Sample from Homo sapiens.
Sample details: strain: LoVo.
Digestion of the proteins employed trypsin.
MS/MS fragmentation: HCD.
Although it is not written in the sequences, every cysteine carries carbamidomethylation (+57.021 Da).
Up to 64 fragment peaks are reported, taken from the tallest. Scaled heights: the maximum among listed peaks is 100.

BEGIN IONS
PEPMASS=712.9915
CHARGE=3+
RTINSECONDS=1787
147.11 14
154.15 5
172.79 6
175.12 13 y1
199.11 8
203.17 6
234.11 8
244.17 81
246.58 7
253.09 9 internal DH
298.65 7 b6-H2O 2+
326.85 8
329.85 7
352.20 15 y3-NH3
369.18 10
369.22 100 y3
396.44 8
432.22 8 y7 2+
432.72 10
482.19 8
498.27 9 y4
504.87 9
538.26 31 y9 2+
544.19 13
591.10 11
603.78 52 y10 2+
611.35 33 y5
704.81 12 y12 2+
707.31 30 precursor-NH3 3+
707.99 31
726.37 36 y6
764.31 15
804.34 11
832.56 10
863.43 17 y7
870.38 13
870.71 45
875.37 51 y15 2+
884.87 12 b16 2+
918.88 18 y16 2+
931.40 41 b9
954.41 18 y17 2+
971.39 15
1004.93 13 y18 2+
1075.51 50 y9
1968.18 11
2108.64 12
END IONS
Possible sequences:
1. KTASPEDSDMPDHDLEPPR 99%
Modified residues: none
Chemical formula: C88H137N25O35S
Share of listed intensity explained: 60%
Bond coverage: 13 of 18
Protein match: E3 ubiquitin-protein ligase UBR5 (UBR5, O95071)
Organism: Homo sapiens
Neutral mass: 2135.953 Da
Order not shown by the fragments: P5-D7, S8-D9, P11-D12